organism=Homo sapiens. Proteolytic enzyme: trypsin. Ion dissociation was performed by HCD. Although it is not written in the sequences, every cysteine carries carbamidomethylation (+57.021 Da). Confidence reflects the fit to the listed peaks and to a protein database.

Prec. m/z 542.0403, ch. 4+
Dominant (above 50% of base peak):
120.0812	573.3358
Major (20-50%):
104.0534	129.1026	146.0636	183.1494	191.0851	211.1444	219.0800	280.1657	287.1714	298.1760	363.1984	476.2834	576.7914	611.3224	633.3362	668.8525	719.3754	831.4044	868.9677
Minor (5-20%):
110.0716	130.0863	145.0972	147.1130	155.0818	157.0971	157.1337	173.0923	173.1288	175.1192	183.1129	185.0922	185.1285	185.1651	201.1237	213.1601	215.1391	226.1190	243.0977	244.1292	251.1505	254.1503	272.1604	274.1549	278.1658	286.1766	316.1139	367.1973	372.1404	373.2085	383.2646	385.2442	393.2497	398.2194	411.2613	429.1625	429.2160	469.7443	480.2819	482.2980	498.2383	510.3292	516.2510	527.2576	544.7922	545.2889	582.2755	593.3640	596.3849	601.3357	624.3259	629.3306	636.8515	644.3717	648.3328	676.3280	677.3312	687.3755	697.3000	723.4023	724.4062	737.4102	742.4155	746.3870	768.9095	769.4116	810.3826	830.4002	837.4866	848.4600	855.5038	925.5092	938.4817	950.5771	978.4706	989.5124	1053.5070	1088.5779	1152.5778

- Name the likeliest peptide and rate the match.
  MSPLSIVTALVDKIDM(+15.99)CKK
Probability: 0.99

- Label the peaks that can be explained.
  {"y1 +K": 147.1130, "y4 +M(+15.99)CK": 582.2755, "y5 +D": 697.3000, "y6 +I": 810.3826, "y7 +K": 938.4817, "y7 2+": 469.7443, "y8 +D": 1053.5070, "y8 2+": 527.2576, "y9 +V": 1152.5778, "y9 2+": 576.7914, "y10 2+ +L": 633.3362, "y11 2+ +A": 668.8525, "y12 2+ +T": 719.3754, "y13 2+ +V": 768.9095, "y15 2+ +SI": 868.9677, "y16 2+ +L": 925.5092, "b2 +MS": 219.0800, "b4 +PL": 429.2160, "b5 +S": 516.2510, "b6 +I": 629.3306, "y1-H2O": 129.1026, "y1-NH3": 130.0863, "y6-CH4SO": 746.3870, "y8-CH4SO": 989.5124, "y9-CH4SO": 1088.5779, "y9-CH4SO 2+": 544.7922, "y10-H2O 2+": 624.3259, "y11-CH4SO 2+": 636.8515, "y12-CH4SO 2+": 687.3755, "b5-H2O": 498.2383, "b6-H2O": 611.3224, "a2": 191.0851, "a6": 601.3357, "VTA-H2O internal": 254.1503, "VTA internal": 272.1604, "SPL-H2O internal": 280.1657, "TAL internal": 286.1766, "SPL internal": 298.1760, "IVTA internal": 385.2442, "PLSI internal": 411.2613, "PLSIV internal": 510.3292, "Imm-M": 104.0534, "y13 2+ isotope": 769.4116}

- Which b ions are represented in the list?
  b2, b4, b5 and b6.

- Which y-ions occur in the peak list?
  y1, y4, y5, y6, y7, y8, y9, y10, y11, y12, y13, y15 and y16.

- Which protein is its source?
  Acyl-coenzyme A thioesterase 9, mitochondrial (ACOT9, Q9Y305), residues 139 to 157.

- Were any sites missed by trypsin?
  It contains 2, located after K13 and K18.